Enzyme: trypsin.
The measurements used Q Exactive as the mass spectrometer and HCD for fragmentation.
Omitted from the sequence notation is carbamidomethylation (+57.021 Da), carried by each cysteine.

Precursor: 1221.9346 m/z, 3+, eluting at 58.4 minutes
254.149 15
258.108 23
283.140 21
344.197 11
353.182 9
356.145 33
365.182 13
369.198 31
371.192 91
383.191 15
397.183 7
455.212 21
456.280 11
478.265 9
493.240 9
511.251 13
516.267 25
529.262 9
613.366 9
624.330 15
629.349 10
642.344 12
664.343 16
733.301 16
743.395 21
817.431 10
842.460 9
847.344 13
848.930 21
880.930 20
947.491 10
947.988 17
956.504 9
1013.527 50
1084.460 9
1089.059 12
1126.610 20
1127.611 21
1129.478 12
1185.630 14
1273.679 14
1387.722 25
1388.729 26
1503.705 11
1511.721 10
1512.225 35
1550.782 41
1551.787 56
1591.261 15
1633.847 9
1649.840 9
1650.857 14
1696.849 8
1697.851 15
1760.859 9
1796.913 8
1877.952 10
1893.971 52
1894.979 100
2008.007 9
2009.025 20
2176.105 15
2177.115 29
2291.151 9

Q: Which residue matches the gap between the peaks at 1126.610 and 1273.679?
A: A gap of 147.069 fits phenylalanine (F), residue mass 147.068.

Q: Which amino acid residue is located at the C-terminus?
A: Arginine, i.e. R.

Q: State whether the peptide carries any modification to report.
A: No modifications to list.

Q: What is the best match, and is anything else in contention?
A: IEQIGTPEEVYDNPANPFVYNFLGNVNLFHGR (99%)

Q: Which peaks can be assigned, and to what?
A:
- 283.140: internal NPA
- 344.197: internal PFV
- 353.182: b3-H2O
- 356.145: internal PEE
- 369.198: y3
- 371.192: b3
- 397.183: internal NPAN
- 455.212: internal PEEV
- 516.267: y4
- 624.330: b6-H2O
- 629.349: y5
- 642.344: b6
- 733.301: internal PEEVYD
- 743.395: y6
- 842.460: y7
- 947.491: y16²⁺
- 947.988: y16²⁺ isotope
- 956.504: y8
- 1013.527: y9
- 1126.610: y10
- 1127.611: y10 isotope
- 1273.679: y11
- 1387.722: y12
- 1388.729: y12 isotope
- 1511.721: y26²⁺
- 1550.782: y13
- 1551.787: y13 isotope
- 1649.840: y14
- 1650.857: y14 isotope
- 1796.913: y15
- 1893.971: y16
- 1894.979: y16 isotope
- 2008.007: y17
- 2176.105: y19
- 2177.115: y19 isotope

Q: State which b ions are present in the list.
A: b3 and b6.

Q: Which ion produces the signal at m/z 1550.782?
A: Ion: y13. m/z: 1550.782. Corresponds to the last 13 residues (YNFLGNVNLFHGR), charge 1+.